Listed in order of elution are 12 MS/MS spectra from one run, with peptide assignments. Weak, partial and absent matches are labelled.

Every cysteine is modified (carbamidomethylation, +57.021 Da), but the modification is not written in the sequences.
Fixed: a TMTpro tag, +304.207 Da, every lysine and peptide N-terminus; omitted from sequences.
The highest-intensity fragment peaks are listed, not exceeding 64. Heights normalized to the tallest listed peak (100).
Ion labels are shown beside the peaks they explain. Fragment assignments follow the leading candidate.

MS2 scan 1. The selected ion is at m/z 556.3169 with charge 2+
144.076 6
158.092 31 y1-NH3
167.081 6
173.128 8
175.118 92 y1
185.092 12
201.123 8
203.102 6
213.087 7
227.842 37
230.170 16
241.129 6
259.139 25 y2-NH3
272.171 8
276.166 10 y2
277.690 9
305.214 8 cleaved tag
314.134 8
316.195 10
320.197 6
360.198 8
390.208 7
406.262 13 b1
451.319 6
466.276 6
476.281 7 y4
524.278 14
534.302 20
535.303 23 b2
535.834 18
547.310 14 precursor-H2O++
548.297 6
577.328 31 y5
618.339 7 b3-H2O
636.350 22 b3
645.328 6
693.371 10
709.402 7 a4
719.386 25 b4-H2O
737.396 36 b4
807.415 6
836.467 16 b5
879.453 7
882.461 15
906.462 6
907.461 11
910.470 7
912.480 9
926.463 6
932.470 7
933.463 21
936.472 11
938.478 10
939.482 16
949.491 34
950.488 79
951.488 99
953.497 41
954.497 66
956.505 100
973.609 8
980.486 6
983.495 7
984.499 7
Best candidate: TETTVTR, almost certain

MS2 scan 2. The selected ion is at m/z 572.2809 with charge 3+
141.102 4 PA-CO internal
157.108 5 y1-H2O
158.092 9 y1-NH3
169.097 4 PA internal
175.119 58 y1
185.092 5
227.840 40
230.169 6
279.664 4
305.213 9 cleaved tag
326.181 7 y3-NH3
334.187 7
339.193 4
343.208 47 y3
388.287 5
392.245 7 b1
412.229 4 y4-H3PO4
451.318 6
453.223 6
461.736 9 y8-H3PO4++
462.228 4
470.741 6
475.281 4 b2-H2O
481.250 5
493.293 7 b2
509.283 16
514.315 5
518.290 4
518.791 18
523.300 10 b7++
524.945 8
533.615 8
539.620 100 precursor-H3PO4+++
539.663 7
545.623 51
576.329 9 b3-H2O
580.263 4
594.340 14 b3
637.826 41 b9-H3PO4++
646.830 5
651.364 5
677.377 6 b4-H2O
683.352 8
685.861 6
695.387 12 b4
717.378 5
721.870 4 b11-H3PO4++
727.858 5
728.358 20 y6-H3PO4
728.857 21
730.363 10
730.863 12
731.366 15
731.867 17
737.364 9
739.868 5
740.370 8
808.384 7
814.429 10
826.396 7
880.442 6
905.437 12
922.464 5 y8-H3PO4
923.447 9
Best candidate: STTTPPRCS(+79.97)PAR, almost certain

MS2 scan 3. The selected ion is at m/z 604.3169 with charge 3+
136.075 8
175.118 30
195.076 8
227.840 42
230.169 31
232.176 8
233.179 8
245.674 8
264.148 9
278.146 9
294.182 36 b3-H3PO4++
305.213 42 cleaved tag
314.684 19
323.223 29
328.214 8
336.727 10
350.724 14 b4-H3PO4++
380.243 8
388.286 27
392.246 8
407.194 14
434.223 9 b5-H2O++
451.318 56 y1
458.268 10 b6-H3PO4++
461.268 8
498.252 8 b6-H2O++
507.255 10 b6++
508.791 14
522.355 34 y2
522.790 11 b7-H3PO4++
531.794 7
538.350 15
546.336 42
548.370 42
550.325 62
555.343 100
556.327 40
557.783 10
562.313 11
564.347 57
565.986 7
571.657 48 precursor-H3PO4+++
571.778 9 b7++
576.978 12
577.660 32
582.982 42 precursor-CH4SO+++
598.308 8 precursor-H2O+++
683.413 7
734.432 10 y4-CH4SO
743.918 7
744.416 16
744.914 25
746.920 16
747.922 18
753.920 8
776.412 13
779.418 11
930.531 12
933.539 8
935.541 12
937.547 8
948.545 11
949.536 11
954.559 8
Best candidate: RGS(+79.97)LSQEM(+15.99)AK, almost certain

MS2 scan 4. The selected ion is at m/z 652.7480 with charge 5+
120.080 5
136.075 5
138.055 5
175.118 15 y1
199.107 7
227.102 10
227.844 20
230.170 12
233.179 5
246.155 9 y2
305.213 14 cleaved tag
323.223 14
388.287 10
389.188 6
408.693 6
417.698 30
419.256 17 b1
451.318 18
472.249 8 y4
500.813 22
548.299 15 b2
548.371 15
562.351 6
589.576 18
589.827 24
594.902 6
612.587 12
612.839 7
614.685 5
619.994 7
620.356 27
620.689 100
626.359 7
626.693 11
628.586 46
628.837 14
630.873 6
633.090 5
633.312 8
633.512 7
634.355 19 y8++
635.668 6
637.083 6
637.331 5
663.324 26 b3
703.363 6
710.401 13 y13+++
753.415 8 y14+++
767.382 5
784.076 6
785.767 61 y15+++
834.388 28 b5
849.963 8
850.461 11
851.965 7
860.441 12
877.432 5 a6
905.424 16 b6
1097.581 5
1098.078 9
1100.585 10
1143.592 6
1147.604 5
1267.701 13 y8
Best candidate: NEDNGAPENSVEKPHEKPEAR, almost certain

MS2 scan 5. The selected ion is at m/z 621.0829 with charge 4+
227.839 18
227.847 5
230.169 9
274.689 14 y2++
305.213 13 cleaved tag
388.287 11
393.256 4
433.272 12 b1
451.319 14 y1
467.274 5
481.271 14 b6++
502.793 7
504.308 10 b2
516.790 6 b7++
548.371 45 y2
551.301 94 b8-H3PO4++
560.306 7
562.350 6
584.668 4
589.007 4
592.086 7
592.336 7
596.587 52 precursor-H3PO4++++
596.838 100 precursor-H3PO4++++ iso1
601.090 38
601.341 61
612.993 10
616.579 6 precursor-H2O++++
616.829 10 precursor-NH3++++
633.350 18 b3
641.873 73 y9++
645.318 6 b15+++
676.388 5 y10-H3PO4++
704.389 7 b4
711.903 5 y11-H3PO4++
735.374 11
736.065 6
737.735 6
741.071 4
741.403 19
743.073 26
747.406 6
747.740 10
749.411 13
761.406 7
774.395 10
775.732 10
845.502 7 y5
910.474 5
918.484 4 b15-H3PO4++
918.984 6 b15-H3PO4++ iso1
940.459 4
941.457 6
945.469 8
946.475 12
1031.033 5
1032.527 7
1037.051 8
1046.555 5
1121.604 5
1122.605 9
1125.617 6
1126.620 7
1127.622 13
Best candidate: QAEATRAS(+79.97)PPRSPAEPK, highly likely

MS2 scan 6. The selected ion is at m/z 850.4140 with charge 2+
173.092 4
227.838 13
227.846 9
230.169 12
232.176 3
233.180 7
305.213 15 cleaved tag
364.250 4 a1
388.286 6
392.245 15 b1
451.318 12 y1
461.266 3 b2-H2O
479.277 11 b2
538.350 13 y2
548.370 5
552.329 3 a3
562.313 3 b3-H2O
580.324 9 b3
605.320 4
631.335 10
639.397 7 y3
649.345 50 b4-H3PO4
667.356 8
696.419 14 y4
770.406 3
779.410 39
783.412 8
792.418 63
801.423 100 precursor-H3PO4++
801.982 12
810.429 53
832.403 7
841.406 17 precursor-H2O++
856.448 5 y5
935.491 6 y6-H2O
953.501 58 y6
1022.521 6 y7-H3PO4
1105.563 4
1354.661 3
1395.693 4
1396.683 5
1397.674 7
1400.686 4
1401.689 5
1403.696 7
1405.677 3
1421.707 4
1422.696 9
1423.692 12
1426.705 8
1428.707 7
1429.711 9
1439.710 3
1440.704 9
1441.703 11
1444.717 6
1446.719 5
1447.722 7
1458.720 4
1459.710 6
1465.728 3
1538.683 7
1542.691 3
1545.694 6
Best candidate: SSTS(+79.97)PCGTSK, almost certain

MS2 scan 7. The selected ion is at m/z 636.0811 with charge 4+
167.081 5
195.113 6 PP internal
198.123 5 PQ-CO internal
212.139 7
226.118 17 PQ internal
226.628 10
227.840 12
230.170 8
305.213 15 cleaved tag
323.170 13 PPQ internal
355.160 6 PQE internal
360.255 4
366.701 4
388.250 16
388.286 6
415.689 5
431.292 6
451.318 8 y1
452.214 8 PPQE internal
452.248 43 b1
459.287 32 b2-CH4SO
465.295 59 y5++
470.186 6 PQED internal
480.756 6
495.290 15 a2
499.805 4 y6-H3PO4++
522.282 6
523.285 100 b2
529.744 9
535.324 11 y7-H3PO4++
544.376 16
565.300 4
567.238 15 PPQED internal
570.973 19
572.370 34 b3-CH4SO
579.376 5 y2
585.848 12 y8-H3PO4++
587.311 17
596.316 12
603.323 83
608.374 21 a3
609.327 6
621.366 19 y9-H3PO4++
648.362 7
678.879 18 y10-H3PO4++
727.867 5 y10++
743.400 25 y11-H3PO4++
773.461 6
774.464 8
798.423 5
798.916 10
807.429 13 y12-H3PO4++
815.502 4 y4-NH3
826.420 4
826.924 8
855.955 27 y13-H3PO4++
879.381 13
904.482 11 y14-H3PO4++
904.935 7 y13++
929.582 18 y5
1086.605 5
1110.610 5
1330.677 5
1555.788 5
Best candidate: M(+15.99)ALPPQEDATAS(+79.97)PPRQK, almost certain

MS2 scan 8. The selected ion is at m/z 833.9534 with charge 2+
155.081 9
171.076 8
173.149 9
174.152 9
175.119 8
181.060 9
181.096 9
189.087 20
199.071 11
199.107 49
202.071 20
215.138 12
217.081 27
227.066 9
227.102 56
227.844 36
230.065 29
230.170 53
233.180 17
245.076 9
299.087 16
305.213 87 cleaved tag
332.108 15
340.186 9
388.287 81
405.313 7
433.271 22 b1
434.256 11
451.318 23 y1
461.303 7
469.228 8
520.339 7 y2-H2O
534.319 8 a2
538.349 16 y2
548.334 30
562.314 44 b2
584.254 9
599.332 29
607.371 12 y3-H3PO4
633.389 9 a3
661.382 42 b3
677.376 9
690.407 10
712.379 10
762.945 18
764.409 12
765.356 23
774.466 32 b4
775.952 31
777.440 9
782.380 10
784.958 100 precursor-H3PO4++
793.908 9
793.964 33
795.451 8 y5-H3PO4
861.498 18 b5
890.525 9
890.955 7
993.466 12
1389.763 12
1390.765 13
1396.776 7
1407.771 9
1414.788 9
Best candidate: QEVISTS(+79.97)SK, more likely than not; QEVIST(+79.97)SSK, less likely
The fragments leave the site open.

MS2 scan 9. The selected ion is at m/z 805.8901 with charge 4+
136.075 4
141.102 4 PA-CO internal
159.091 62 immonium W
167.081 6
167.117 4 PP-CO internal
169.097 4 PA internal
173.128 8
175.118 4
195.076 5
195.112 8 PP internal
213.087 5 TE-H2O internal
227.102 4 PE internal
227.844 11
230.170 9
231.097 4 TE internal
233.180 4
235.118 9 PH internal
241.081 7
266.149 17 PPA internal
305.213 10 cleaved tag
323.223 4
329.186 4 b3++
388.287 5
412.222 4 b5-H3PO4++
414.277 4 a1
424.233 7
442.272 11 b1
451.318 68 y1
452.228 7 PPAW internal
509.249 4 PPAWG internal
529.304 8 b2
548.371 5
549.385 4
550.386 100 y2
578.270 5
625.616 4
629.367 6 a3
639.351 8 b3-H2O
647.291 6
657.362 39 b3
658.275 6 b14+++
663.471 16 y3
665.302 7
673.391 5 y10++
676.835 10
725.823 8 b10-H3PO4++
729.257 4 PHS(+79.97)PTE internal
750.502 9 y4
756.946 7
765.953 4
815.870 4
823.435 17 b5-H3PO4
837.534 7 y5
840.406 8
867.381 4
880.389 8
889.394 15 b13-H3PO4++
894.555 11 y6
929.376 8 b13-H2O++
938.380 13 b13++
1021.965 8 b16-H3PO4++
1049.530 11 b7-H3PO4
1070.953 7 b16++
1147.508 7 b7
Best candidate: HSQPS(+79.97)PEPHS(+79.97)PTEPPAWGSSIVK, almost certain

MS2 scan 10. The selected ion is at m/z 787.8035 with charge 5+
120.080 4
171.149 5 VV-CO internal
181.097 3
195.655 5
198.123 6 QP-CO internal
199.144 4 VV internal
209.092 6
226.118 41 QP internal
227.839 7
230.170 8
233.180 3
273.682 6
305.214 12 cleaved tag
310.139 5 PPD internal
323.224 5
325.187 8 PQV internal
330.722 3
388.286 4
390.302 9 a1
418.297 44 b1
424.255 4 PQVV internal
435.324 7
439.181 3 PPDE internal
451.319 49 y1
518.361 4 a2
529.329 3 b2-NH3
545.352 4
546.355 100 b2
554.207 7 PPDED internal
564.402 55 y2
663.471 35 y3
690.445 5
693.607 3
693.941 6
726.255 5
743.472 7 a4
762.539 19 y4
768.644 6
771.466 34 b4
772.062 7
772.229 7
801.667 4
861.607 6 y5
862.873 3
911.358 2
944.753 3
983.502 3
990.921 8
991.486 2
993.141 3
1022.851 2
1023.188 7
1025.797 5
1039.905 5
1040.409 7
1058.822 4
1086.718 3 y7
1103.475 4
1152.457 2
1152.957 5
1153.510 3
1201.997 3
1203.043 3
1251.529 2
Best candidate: IQPQPPDEDGDHS(+79.97)DKEDEQPQVVVLK, highly likely

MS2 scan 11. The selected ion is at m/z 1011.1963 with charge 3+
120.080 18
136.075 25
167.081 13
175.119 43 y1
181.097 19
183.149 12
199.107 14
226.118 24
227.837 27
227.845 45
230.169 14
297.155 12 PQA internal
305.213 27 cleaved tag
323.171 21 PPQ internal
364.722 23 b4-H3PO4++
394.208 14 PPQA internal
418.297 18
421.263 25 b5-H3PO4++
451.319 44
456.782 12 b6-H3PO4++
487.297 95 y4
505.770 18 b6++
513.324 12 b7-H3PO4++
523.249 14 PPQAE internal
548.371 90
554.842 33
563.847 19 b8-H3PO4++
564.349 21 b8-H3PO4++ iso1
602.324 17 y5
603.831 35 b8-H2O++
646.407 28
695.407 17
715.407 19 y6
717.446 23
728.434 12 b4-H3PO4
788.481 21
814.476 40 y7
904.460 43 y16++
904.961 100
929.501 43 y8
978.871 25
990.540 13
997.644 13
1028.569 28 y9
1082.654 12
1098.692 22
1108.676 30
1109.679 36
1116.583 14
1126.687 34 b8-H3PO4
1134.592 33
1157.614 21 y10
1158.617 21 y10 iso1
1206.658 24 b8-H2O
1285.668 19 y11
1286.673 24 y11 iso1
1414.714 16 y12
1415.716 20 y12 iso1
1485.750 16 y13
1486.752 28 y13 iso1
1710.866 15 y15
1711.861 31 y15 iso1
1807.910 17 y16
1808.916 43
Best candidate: RTPS(+79.97)LALTPPQAEQEVDVLDVNVR, about even; RT(+79.97)PSLALTPPQAEQEVDVLDVNVR, about even
The fragments leave the site open.

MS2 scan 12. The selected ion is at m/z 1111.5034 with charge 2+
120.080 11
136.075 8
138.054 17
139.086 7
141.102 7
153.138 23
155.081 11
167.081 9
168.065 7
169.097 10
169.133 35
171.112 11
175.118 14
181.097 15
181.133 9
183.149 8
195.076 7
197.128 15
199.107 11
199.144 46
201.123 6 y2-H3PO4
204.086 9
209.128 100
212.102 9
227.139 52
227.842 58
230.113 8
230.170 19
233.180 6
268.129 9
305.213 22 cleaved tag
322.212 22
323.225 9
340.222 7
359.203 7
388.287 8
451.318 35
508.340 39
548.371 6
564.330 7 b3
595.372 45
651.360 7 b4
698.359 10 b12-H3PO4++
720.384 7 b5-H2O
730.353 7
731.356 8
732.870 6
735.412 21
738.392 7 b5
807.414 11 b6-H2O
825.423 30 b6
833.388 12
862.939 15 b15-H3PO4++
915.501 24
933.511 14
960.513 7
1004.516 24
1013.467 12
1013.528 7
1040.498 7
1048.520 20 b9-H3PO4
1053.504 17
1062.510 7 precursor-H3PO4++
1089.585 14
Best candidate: SATSSSPGS(+79.97)PLHSLETS(+79.97)L, about even; SATSSSPGS(+79.97)PLHSLET(+79.97)SL, less likely
The fragments leave the site open.

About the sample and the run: The sample was obtained from Homo sapiens. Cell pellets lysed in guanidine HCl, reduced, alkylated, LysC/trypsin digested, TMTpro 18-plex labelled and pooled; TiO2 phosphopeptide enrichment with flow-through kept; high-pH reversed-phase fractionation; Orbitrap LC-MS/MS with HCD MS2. Conditions of this sample: method: TMTpro 18-plex, Orbitrap HCD MS2. The proteins had been digested by trypsin. Precursor fragmentation: HCD.